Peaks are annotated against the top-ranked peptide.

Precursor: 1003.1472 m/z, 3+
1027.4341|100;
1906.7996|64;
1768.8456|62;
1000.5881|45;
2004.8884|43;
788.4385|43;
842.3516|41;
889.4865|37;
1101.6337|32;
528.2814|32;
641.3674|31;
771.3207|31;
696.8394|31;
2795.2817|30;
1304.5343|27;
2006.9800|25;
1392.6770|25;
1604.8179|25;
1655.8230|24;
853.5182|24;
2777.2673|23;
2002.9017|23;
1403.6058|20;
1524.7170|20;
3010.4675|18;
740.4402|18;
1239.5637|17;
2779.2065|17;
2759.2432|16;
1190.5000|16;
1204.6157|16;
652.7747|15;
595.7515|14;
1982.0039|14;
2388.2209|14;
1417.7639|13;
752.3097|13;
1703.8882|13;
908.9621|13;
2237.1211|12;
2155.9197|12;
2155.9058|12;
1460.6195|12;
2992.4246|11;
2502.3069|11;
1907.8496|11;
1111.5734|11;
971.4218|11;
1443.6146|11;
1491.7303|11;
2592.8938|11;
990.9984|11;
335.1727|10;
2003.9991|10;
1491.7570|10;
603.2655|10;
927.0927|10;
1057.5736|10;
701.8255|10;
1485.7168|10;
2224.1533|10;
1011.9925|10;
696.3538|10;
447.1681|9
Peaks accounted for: {"y3": 335.1727, "y6": 771.3207, "y7": 842.3516, "y9": 1027.4341, "y10": 1190.5000, "y10(2+)": 595.7515, "y11": 1304.5343, "y11(2+)": 652.7747, "y12": 1403.6058, "y13": 1460.6195, "y17": 1906.7996, "y22(2+)": 1239.5637, "y25": 2795.2817, "b7": 740.4402, "b8": 853.5182, "b9": 1000.5881, "b10": 1101.6337, "b15": 1604.8179, "b16": 1703.8882, "b21": 2237.1211, "y13-NH3": 1443.6146, "y25-H2O": 2777.2673, "internal PYGPL": 528.2814, "internal PAM[+15.9949]MGV": 603.2655, "internal PYGPLL": 641.3674}
ID: LVPYGPLLFTPAM[+15.9949]MGVNYGQAC[+57.0215]FEGMK
Assignment confidence: possible, 50%
Other possibilities: LVPYGPLLFTPAMM[+15.9949]GVNYGQAC[+57.0215]FEGMK - possible, 45%

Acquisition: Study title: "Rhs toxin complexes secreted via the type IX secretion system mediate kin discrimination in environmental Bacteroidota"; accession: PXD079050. Species sampled: Chryseobacterium nematophagum. Digestion protease: trypsin. Instrument = timsTOF HT.